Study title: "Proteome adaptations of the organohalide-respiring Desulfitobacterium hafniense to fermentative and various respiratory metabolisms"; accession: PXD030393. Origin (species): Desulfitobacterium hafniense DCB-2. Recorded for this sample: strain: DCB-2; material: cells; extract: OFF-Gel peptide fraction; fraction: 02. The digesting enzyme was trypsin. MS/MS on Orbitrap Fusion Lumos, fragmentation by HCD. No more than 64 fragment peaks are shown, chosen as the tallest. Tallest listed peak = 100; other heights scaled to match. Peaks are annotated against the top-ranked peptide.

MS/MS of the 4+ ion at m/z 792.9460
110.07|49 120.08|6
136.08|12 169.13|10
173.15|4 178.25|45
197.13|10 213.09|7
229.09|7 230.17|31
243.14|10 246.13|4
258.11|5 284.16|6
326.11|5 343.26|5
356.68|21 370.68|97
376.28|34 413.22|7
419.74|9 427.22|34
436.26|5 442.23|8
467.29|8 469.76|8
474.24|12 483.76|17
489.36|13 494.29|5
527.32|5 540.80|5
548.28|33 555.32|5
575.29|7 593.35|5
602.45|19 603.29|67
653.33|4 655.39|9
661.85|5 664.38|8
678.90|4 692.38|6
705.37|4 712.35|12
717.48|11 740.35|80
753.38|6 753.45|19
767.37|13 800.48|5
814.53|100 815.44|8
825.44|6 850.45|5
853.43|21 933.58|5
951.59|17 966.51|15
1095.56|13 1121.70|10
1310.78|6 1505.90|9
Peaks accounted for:
814.53 → y5
370.68 → b4 2+
740.35 → b4
603.29 → b3
110.07 → immonium H
427.22 → b5 2+
376.28 → y1
548.28 → b7 2+
230.17 → tag ion
853.43 → b5
602.45 → y3
753.45 → y12 2+
483.76 → b6 2+
951.59 → y6
966.51 → b6
767.37 → b12-NH3 2+
1095.56 → b7
489.36 → y2
712.35 → a4
474.24 → b2
717.48 → y4
169.13 → internal-PV-CO
197.13 → internal-PV
243.14 → internal-IE
1121.70 → y8
655.39 → y10 2+
1505.90 → y12
442.23 → internal-PVSTG
467.29 → y6-H2O 2+
213.09 → internal-PD
229.09 → internal-NN
575.29 → a3
825.44 → a5
284.16 → internal-PVS
661.85 → b9 2+
933.58 → y6-H2O
555.32 → internal-PVSTGI
653.33 → b9-NH3 2+
Proposed peptide: (+229.16)-DEEHIIELNNGGLPVSTGIHPDLLK(+229.16)
Estimated probability: 0.99
Alternatives: none in contention
Mods: a TMT 6/10/11-plex tag on the N-terminus and a TMT 6/10/11-plex tag on K25
Theoretical neutral mass: 3167.7232 Da
Source protein: Putative PAS/PAC sensor protein (Dhaf_1749, B8FPY1)
Position in protein: 274-298
Organism: Desulfitobacterium hafniense
Measured neutral mass: 3167.755 Da